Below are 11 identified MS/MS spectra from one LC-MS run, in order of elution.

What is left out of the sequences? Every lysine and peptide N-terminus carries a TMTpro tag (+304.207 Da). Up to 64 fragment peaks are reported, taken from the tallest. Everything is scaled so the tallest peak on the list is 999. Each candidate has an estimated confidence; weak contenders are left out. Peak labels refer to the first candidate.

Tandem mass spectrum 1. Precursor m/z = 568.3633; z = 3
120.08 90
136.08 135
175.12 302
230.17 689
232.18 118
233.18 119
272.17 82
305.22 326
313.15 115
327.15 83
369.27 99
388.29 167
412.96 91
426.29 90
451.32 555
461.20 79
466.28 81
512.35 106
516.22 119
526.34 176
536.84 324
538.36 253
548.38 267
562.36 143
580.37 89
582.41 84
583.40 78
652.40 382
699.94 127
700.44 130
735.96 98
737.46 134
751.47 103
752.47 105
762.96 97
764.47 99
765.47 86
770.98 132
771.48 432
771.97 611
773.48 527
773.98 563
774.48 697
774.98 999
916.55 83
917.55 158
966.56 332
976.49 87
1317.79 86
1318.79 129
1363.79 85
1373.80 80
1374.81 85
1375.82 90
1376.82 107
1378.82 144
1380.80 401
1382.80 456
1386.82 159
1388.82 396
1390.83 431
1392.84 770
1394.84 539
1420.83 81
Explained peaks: 305.22 [cleaved tag] | 369.27 [b1^2] | 426.29 [b3^2] | 451.32 [y1] | 526.34 [b5^2] | 538.36 [y2] | 562.36 [precursor-18^3] | 652.40 [y3] | 751.47 [y4] | 966.56 [y7]
Hits:
1) KGGTVNSK	very likely

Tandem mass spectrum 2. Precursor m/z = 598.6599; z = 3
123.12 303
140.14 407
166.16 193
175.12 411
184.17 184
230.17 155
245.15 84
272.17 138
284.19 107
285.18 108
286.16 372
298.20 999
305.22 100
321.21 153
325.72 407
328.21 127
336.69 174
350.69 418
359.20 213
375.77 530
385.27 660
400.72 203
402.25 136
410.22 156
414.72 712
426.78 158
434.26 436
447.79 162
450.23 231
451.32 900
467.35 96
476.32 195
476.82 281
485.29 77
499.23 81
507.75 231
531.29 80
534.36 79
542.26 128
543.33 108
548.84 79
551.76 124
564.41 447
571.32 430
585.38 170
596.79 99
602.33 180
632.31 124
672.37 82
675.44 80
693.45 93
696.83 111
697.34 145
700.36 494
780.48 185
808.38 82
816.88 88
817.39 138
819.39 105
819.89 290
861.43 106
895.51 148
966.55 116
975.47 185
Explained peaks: 286.16 [b2^2] | 305.22 [cleaved tag] | 350.69 [b3^2] | 414.72 [b4^2] | 434.26 [b1] | 450.23 [b5^2] | 451.32 [y1] | 499.23 [b6-17^2] | 507.75 [b6^2] | 542.26 [b7-18^2] | 543.33 [a2] | 564.41 [y2] | 571.32 [b2] | 672.37 [a3] | 675.44 [y3-18] | 693.45 [y3] | 700.36 [b3] | 780.48 [y4] | 895.51 [y5] | 966.55 [y6]
Hits:
1) EHEQADSEIK	near certain

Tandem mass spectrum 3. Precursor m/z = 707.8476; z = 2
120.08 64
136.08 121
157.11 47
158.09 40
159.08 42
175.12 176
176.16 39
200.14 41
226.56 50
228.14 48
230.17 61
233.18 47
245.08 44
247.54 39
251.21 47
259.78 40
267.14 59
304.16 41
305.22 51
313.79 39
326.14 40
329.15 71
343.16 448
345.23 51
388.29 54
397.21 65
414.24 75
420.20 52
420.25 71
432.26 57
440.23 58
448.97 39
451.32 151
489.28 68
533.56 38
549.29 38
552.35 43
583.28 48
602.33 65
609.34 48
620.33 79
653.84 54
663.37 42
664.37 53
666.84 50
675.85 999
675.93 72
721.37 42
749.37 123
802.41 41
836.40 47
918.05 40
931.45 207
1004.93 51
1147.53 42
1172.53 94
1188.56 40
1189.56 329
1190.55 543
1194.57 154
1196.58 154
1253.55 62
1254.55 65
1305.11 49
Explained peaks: 157.11 [y1-18] | 158.09 [y1-17] | 175.12 [y1] | 305.22 [cleaved tag] | 345.23 [y3] | 420.25 [b1] | 432.26 [y4] | 549.29 [b2] | 602.33 [y6-64] | 620.33 [b3] | 675.85 [precursor-64^2] | 721.37 [a4] | 749.37 [b4] | 802.41 [y8-64] | 836.40 [b5] | 931.45 [y9-64]
Hits:
1) DEAESM[Oxidation]SGLR	very likely

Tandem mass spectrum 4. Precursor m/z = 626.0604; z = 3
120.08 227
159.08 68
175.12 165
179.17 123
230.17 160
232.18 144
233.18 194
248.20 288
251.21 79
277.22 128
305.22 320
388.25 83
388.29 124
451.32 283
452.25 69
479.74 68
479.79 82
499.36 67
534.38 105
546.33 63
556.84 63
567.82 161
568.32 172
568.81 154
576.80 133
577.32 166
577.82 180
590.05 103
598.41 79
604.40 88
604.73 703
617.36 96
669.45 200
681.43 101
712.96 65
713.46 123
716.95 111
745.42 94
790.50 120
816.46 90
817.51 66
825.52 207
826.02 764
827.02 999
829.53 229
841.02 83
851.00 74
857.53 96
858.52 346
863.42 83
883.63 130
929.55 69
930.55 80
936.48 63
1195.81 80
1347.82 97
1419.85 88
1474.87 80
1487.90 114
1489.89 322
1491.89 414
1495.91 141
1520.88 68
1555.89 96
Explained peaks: 305.22 [cleaved tag] | 451.32 [y1] | 452.25 [b1] | 534.38 [y4^2] | 546.33 [b3-64] | 598.41 [y5^2] | 604.73 [precursor-64^3] | 617.36 [b4-64] | 669.45 [y7^2] | 712.96 [y8^2] | 745.42 [b5-64] | 816.46 [b6-64] | 883.63 [y2] | 929.55 [b7-64] | 930.55 [b7-64+i] | 1195.81 [y5]
Hits:
1) M[Oxidation]SAAQALKK	very likely

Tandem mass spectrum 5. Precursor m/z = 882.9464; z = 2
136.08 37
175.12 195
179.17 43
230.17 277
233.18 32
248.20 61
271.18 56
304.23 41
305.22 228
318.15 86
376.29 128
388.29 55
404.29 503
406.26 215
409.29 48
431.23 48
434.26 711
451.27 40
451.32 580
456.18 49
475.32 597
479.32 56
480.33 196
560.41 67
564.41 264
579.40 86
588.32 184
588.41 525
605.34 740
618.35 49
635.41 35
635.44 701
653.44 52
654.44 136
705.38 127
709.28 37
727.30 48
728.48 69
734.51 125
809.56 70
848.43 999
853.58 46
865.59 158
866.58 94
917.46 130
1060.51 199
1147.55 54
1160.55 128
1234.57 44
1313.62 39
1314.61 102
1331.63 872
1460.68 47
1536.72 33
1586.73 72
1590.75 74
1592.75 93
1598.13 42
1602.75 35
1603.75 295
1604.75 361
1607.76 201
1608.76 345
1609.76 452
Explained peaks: 136.08 [imm(Y)] | 175.12 [y1] | 271.18 [y2-17] | 305.22 [cleaved tag] | 318.15 [int(PGY)] | 406.26 [a1] | 431.23 [int(PGYI)] | 434.26 [b1] | 451.27 [y3] | 456.18 [int(PDGGE)] | 588.32 [y5-17] | 605.34 [y5] | 618.35 [b3] | 705.38 [b4] | 848.43 [y8] | 917.46 [b6] | 1060.51 [y10] | 1147.55 [y11] | 1160.55 [b9] | 1234.57 [y12] | 1313.62 [y13-18] | 1314.61 [b11] | 1331.63 [y13]
Hits:
1) EPSSPDGGEPGYIR	near certain

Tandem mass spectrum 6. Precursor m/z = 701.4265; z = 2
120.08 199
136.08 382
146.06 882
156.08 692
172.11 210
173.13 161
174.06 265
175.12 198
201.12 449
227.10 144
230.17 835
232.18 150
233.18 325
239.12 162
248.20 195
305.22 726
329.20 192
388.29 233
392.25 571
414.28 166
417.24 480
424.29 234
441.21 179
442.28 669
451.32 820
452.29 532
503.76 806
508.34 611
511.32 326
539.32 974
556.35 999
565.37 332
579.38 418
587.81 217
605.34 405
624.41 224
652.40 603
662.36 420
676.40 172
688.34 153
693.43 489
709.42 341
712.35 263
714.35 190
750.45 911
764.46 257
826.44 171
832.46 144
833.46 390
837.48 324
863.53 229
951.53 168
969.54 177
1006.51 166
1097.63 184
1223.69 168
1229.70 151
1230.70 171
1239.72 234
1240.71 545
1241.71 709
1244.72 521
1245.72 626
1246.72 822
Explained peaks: 120.08 [imm(F)] | 305.22 [cleaved tag] | 392.25 [b1] | 451.32 [y1] | 511.32 [a2] | 539.32 [b2] | 565.37 [y2] | 624.41 [a3] | 652.40 [b3] | 676.40 [y3-17] | 693.43 [y3] | 709.42 [b4] | 750.45 [y4] | 837.48 [b5] | 863.53 [y5] | 951.53 [b6]
Hits:
1) SFIGQNK	near certain

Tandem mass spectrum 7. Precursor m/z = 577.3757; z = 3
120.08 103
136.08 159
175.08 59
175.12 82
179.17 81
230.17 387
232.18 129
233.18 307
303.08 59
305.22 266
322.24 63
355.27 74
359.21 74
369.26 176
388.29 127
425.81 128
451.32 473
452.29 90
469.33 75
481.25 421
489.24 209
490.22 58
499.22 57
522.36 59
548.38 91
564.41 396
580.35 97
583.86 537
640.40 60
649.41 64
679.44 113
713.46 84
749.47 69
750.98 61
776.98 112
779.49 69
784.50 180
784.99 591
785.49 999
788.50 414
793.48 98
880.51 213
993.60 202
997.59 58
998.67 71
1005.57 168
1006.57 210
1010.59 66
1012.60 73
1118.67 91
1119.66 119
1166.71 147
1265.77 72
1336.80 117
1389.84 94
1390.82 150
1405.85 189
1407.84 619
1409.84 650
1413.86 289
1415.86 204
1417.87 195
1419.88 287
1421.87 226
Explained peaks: 305.22 [cleaved tag] | 369.26 [b1^2] | 425.81 [b2^2] | 451.32 [y1] | 469.33 [b3^2] | 564.41 [y2] | 583.86 [b5^2] | 640.40 [b6^2] | 679.44 [y3] | 793.48 [y4] | 880.51 [y5] | 993.60 [y6] | 1166.71 [b5]
Hits:
1) KLSNDLK	near certain

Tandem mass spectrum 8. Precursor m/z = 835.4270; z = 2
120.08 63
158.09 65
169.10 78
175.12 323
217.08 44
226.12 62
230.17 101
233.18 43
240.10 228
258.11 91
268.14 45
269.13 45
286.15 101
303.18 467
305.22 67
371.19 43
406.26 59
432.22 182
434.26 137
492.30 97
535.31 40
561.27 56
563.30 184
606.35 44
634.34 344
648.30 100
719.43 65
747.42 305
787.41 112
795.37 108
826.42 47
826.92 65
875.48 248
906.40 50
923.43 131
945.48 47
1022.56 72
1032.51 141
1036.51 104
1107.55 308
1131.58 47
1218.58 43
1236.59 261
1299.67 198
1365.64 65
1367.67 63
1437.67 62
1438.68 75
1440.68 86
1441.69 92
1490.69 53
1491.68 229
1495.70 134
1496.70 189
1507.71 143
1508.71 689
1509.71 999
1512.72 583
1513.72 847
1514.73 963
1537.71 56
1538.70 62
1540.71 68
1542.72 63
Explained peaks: 120.08 [imm(F)] | 158.09 [y1-17] | 175.12 [y1] | 286.15 [y2-17] | 303.18 [y2] | 305.22 [cleaved tag] | 406.26 [a1] | 432.22 [y3] | 434.26 [b1] | 535.31 [a2] | 561.27 [y4] | 563.30 [b2] | 606.35 [a3] | 634.34 [b3] | 648.30 [y5] | 719.43 [a4] | 747.42 [b4] | 795.37 [y6] | 826.42 [precursor-18^2] | 826.92 [precursor-17^2] | 875.48 [b5] | 906.40 [y7-17] | 923.43 [y7] | 1022.56 [b6] | 1036.51 [y8] | 1107.55 [y9] | 1218.58 [y10-18] | 1236.59 [y10] | 1367.67 [b9]
Hits:
1) EEAIQFSEEQR	near certain

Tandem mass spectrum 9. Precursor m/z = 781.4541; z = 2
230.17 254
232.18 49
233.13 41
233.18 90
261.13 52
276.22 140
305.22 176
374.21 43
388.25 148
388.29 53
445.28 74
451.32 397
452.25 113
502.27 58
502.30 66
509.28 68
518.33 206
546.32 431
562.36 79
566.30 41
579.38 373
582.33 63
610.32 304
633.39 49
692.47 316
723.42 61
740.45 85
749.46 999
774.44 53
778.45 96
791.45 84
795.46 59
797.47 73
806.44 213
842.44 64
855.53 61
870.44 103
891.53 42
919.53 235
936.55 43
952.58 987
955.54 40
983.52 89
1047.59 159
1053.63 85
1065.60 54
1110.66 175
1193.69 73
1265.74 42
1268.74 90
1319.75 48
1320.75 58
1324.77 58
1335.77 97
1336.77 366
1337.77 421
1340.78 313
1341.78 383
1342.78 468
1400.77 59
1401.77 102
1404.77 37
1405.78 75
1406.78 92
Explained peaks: 305.22 [cleaved tag] | 374.21 [int(PYL)] | 445.28 [b2-64] | 451.32 [y1] | 452.25 [b1] | 502.27 [int(PYLQ)] | 509.28 [b2] | 546.32 [b3-64] | 562.36 [y2-17] | 579.38 [y2] | 582.33 [a3] | 610.32 [b3] | 692.47 [y3] | 749.46 [precursor-64^2] | 806.44 [b5-64] | 842.44 [a5] | 855.53 [y4] | 870.44 [b5] | 919.53 [b6-64] | 952.58 [y5] | 955.54 [a6] | 983.52 [b6] | 1047.59 [b7-64] | 1053.63 [y6] | 1110.66 [y7]
Hits:
1) M[Oxidation]GTPYLQK	near certain

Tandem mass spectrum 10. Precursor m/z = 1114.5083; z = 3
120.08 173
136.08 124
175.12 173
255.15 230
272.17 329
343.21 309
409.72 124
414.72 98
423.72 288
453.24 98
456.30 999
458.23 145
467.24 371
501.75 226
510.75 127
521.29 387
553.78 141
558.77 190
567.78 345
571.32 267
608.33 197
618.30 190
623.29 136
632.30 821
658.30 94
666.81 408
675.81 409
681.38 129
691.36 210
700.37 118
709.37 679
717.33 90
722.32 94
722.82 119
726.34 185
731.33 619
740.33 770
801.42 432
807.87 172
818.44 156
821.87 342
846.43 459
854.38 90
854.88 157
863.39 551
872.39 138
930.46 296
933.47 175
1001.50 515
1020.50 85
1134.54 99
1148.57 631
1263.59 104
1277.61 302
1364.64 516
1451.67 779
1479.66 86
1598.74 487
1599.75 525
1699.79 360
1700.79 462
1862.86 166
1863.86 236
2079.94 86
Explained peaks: 120.08 [imm(F)] | 136.08 [imm(Y)] | 175.12 [y1] | 255.15 [y2-17] | 272.17 [y2] | 343.21 [y3] | 414.72 [b5-18^2] | 423.72 [b5^2] | 456.30 [y4] | 458.23 [b6-18^2] | 467.24 [b6^2] | 501.75 [b7-18^2] | 510.75 [b7^2] | 521.29 [b2] | 558.77 [b8-18^2] | 567.78 [b8^2] | 571.32 [y5] | 608.33 [b3] | 623.29 [b9-18^2] | 632.30 [b9^2] | 666.81 [b10-18^2] | 675.81 [b10^2] | 681.38 [a4] | 691.36 [b4-18] | 700.37 [y6] | 709.37 [b4] | 717.33 [y13-18^2] | 726.34 [y13^2] | 731.33 [b11-18^2] | 740.33 [b11^2] | 801.42 [y7] | 818.44 [a5] | 821.87 [b12^2] | 846.43 [b5] | 863.39 [b13-18^2] | 872.39 [b13^2] | 930.46 [y8] | 933.47 [b6] | 1001.50 [y9] | 1020.50 [b7] | 1134.54 [b8] | 1148.57 [y10] | 1263.59 [b9] | 1277.61 [y11] | 1364.64 [y12] | 1451.67 [y13] | 1479.66 [b11] | 1598.74 [y14] | 1599.75 [y14+i] | 1699.79 [y15] | 1700.79 [y15+i] | 1862.86 [y16] | 1863.86 [y16+i]
Hits:
1) TDSTHSSNESEYTFSSEFAETEDIAPR	near certain

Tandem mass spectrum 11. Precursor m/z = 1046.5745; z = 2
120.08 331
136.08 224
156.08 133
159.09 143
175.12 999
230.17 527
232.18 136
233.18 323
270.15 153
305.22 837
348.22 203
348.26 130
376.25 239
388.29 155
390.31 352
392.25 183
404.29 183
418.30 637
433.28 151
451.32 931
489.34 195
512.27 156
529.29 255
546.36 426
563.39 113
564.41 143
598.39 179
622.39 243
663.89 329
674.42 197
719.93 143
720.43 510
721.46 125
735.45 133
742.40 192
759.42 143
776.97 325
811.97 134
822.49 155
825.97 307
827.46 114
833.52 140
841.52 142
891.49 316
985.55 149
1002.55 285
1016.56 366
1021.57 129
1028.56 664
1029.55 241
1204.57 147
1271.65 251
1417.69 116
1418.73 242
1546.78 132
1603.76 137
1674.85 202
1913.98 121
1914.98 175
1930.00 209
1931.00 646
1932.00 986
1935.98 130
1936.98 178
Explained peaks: 120.08 [imm(F)] | 159.09 [imm(W)] | 175.12 [y1] | 305.22 [cleaved tag] | 390.31 [a1] | 418.30 [b1] | 512.27 [y4-17] | 529.29 [y4] | 546.36 [b2] | 674.42 [b3] | 827.46 [y8] | 1271.65 [y14] | 1418.73 [y15] | 1546.78 [y16] | 1674.85 [y17]
Hits:
1) LQQFGGASTAGGALPWAR	very likely

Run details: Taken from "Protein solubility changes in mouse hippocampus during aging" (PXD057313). Material from Mus musculus was analysed. Recorded for this sample: run type: fraction series; material: hippocampus; fraction: 15. enzyme=trypsin. Which instrument and fragmentation? Orbitrap Exploris 480 and HCD.